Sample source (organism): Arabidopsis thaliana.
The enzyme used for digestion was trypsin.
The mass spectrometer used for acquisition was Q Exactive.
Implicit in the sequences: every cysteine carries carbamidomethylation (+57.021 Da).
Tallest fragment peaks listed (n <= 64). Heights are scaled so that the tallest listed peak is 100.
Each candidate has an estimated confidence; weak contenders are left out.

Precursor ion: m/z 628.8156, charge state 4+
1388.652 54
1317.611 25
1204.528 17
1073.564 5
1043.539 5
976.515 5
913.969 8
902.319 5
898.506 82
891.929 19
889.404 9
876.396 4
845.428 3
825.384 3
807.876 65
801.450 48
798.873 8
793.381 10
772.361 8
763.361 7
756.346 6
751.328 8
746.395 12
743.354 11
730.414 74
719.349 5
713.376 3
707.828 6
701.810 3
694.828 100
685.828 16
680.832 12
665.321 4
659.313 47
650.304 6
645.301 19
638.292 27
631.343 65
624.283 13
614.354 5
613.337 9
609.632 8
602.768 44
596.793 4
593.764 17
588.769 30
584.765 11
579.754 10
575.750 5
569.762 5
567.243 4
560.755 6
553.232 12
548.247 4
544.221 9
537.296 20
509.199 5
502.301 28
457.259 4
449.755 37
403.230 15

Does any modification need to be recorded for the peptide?
Modified: yes (acetylation on the N-terminus).

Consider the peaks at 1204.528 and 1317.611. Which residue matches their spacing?
Difference 113.083, in line with leucine or isoleucine (L/I) (residue mass 113.084).

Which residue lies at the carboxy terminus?
Arginine, i.e. R.

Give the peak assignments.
[(403.230, "y3"), (449.755, "y8++"), (502.301, "y4"), (509.199, "b4"), (544.221, "b9-H2O++"), (553.232, "b9++"), (593.764, "b10-H2O++"), (602.768, "b10++"), (613.337, "y5-H2O"), (631.343, "y5"), (650.304, "b11-H2O++"), (659.313, "b11++"), (685.828, "b12-H2O++"), (694.828, "b12++"), (730.414, "y6"), (743.354, "b13++"), (756.346, "b6-H2O"), (798.873, "b14-H2O++"), (801.450, "y7"), (807.876, "b14++"), (891.929, "b16++"), (898.506, "y8"), (1204.528, "b10"), (1317.611, "b11"), (1388.652, "b12")]

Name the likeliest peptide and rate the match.
(+42.01)-AEEHKHDESVIAPEPAVEVVER (98%)

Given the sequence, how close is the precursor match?
Calc. m/z 628.8133, error +3.6 ppm.

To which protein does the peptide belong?
Reticulon-like protein B1 (RTNLB1, Q9SUR3), residues 2 to 23.